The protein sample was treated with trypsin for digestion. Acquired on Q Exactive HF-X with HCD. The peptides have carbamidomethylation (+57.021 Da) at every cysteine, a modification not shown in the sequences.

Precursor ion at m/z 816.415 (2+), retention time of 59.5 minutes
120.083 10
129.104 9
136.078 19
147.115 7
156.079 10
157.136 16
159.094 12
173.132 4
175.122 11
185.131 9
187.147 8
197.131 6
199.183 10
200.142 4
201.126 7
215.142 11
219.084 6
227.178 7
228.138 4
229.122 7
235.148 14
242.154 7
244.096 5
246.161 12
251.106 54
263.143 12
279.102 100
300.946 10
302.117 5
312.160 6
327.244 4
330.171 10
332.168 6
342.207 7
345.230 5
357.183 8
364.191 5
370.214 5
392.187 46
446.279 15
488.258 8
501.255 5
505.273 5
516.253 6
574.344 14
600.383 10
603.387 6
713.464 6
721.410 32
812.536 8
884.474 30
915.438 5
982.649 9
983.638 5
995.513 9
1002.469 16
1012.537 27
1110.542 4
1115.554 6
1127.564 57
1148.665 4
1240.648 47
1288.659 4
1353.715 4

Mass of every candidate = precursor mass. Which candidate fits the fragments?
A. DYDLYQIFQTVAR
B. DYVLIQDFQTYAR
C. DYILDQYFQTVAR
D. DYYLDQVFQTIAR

DYILDQYFQTVAR, listed as C. The counts of b and y ions that match are 7 for A, 4 for B, 12 for C and 4 for D.

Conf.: good
What each peak is: 175.122 [y1]; 246.161 [y2]; 345.230 [y3]; 446.279 [y4]; 574.344 [y5]; 721.410 [y6]; 884.474 [y7]; 1012.537 [y8]; 1127.564 [y9]; 1240.648 [y10]; 279.102 [b2]; 392.187 [b3]; 505.273 [b4]; 995.513 [y8-NH3]; 1110.542 [y9-NH3]; 251.106 [a2]; 364.191 [a3]; 173.132 [internal TV-CO]; 199.183 [internal IL-CO]; 201.126 [internal TV]; 227.178 [internal IL]; 229.122 [internal LD]; 244.096 [internal DQ]; 342.207 [internal ILD]; 357.183 [internal LDQ]; 120.083 [immonium F]; 136.078 [immonium Y]